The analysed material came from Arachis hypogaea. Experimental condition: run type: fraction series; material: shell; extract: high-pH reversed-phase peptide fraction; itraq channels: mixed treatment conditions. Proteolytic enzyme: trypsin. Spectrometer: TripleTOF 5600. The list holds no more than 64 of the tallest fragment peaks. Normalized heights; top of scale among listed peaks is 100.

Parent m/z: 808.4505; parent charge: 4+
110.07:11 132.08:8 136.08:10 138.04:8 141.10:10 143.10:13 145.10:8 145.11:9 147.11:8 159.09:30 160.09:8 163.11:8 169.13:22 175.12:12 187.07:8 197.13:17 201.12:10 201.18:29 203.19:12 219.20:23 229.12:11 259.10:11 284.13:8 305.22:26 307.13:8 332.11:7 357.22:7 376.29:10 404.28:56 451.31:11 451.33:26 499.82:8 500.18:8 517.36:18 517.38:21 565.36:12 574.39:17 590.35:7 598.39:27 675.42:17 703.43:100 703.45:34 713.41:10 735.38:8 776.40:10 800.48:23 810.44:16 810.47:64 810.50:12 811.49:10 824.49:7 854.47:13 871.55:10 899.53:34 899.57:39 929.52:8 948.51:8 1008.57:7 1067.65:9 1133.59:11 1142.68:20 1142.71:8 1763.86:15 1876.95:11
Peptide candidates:
1. (+304.21)-VIGEPVVSGLVLDESWLWHPDFK(+304.21) (99%)
Molecular formula: C139[13C]14H232N34[15N]2O40 | Precursor error: +2.8 ppm | Backbone bonds with an ion: 14 of 22 | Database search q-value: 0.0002 | Species: Arachis hypogaea | Precursor neutral mass: 3229.773 Da | Residues the ladder does not order: V7-G9, L10-V11, D13-L17, W18-H19
Assignments:
b4	703.43
y4	810.47
b1	404.28
b6	899.53
imm(W)	159.09
y2	598.39
y1	451.33
b5	800.48
b9	1142.68
b2	517.36
b3	574.39
y11	1763.86
imm(H)	110.07
y12	1876.95
y6	1133.59
a1	376.29
a6	871.55
y3	713.41
b8-H2O	1067.65
y5-H2O	929.52
int(GEP)	284.13
int(GE)	187.07
int(DES)	332.11